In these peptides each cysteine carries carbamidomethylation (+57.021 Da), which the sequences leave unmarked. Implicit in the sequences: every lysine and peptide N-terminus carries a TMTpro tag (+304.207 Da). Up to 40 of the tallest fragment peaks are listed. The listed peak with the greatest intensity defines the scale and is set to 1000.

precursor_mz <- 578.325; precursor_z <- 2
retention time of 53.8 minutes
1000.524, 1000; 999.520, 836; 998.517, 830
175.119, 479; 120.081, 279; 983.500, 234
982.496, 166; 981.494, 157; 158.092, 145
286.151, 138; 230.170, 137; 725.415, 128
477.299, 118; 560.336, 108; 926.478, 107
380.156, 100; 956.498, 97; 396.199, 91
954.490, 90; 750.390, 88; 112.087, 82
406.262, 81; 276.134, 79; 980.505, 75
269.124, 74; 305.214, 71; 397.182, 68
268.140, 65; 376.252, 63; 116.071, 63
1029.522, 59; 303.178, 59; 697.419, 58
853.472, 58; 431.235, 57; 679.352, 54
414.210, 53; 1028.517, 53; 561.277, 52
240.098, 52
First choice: TATFQQR
Estimated probability: 99%
Bond coverage: 5 of 6
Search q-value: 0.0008
Taxon: Homo sapiens
Observed mass: 1154.635 Da
Order taken from the database: T3-F4
What each peak is: imm(R-17) 112.087 | imm(F) 120.081 | y1-17 158.092 | y1 175.119 | y2-17 286.151 | y2 303.178 | cleaved tag 305.214 | b1 406.262 | y3-17 414.210 | y3 431.235 | b2 477.299 | b3-18 560.336 | y4-17 561.277 | y5 679.352 | a4 697.419 | b4 725.415 | y6 750.390 | b5 853.472

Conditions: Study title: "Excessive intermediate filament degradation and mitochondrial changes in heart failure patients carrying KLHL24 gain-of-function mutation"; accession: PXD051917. Sample origin: Homo sapiens. The protease here was trypsin. The spectra come from Orbitrap Exploris 480, and fragmentation was by HCD.